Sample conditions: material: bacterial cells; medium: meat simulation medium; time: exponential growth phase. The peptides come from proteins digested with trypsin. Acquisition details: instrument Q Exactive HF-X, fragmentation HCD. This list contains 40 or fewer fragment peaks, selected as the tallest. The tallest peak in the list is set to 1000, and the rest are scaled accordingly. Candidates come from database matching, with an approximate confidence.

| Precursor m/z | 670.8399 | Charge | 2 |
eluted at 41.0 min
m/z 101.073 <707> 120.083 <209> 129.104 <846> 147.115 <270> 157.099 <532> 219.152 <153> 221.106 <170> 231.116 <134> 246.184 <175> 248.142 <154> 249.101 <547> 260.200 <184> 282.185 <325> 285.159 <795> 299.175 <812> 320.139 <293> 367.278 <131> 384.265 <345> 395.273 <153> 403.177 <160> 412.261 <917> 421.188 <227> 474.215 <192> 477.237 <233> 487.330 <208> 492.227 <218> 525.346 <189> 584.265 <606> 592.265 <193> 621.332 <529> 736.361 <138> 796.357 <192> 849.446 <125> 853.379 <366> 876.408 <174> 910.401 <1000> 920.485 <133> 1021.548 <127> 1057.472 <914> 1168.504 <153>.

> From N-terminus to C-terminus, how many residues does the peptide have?
Its length is 12 residues.

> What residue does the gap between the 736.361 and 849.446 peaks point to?
The peaks are 113.085 apart, matching leucine or isoleucine (L/I) with residue mass 113.084.

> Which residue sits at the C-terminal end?
Lysine, symbol K.

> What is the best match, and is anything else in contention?
* (-17.03)-QHATAIDPYDVK (0.99)

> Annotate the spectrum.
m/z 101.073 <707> [imm(Q)] 120.083 <209> [none] 129.104 <846> [y1-H2O+] 147.115 <270> [y1+] 157.099 <532> [none] 219.152 <153> [none] 221.106 <170> [a2+] 231.116 <134> [none] 246.184 <175> [y2+] 248.142 <154> [none] 249.101 <547> [b2+] 260.200 <184> [none] 282.185 <325> [none] 285.159 <795> [none] 299.175 <812> [none] 320.139 <293> [b3+] 367.278 <131> [none] 384.265 <345> [none] 395.273 <153> [none] 403.177 <160> [b4-H2O+] 412.261 <917> [none] 421.188 <227> [b4+] 474.215 <192> [b5-H2O+] 477.237 <233> [none] 487.330 <208> [none] 492.227 <218> [b5+] 525.346 <189> [none] 584.265 <606> [none] 592.265 <193> [none] 621.332 <529> [y5+] 736.361 <138> [y6+] 796.357 <192> [none] 849.446 <125> [y7+] 853.379 <366> [none] 876.408 <174> [none] 910.401 <1000> [none] 920.485 <133> [y8+] 1021.548 <127> [none] 1057.472 <914> [none] 1168.504 <153> [none].
Another precursor seems to contribute: GVQFGGGFDNSEK (2+), giving b2+ 157.10, b3+ 285.16, y4+ 477.24, y5+ 592.27, y7+ 796.36, y8+ 853.38, y9+ 910.40, y10+ 1057.47